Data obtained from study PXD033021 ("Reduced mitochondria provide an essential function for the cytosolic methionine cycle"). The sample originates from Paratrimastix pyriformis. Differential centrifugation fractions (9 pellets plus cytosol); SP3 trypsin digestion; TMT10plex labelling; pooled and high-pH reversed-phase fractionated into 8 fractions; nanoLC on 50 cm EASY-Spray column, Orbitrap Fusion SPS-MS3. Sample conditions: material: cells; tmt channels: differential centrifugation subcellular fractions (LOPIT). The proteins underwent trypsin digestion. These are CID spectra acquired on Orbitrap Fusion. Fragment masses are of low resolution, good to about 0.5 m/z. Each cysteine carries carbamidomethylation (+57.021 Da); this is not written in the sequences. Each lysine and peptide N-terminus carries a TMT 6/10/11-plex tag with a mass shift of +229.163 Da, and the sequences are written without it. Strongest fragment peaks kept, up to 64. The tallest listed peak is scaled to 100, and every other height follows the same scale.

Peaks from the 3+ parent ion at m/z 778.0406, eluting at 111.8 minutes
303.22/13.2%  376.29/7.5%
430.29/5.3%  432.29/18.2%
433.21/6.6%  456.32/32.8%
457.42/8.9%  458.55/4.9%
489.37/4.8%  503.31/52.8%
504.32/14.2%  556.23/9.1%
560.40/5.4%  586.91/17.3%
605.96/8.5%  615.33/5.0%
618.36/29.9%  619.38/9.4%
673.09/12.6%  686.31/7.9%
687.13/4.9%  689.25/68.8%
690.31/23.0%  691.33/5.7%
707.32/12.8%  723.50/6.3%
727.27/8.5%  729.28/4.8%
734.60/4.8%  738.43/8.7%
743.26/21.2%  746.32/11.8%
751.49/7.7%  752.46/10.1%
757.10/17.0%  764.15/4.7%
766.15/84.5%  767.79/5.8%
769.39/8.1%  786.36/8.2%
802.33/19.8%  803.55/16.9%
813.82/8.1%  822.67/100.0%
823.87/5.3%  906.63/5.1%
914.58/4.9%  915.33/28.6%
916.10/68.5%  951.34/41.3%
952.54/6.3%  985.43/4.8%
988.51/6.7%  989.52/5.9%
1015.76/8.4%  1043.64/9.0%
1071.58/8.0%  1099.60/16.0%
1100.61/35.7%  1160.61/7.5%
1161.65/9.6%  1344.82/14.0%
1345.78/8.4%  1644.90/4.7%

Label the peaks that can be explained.
822.67 is b13++, 766.15 is b12++, 689.25 is y5, 503.31 is y4, 951.34 is b15++, 618.36 is b4, 915.33 is b7 or b14++, 690.31 is y5 isotope, 802.33 is y6, 432.29 is y3, 586.91 is b9++, 757.10 is b12-H2O++, 504.32 is y4 isotope, 1344.82 is b11, 303.22 is y2, 673.09 is b11++, 619.38 is b4 isotope, 1043.64 is b8, 1015.76 is b16++, 1345.78 is b11 isotope, 786.36 is b6, 1160.61 is y9, 988.51 is y7, 433.21 is y3 isotope, 430.29 is b2, 906.63 is b14-H2O++, 615.33 is b10++, 489.37 is a3

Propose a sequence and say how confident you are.
1) AESTPAEQEGDWLWAEQR 99%

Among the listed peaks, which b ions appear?
b2, b4, b6, b8, b9, b10, b11, b12, b13, b15 and b16.

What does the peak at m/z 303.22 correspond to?
The ion y2 gives the peak at m/z 303.22; it corresponds to the last 2 residues (QR), charge 1+.